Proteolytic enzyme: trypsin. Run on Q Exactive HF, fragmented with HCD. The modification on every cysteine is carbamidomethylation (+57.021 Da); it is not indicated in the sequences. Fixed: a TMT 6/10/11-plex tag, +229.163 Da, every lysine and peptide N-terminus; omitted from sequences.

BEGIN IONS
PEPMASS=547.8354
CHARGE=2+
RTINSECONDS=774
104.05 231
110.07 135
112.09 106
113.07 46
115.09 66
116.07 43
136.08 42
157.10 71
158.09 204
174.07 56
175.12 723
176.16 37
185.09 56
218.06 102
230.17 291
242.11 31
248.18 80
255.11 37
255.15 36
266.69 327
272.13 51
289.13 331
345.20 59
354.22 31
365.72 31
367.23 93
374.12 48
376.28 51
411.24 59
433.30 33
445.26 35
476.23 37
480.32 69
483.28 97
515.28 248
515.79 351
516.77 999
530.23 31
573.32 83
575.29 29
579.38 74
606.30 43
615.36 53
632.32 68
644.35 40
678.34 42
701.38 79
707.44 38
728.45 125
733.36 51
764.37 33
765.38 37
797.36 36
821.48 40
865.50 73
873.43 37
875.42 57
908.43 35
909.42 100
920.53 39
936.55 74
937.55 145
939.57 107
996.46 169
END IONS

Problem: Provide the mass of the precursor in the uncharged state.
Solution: The neutral mass is 1093.656 Da, from (m/z − 1.00728) × 2.

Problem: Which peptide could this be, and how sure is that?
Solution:
* HLVQNVR | 99%

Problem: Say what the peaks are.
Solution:
175.12 y1
230.17 whole tag
158.09 y1-17
110.07 immonium H
728.45 y6
112.09 immonium R-17
367.23 b1
579.38 b3
480.32 b2
411.24 b5^2+
615.36 y5
821.48 b5
707.44 b4
354.22 b4^2+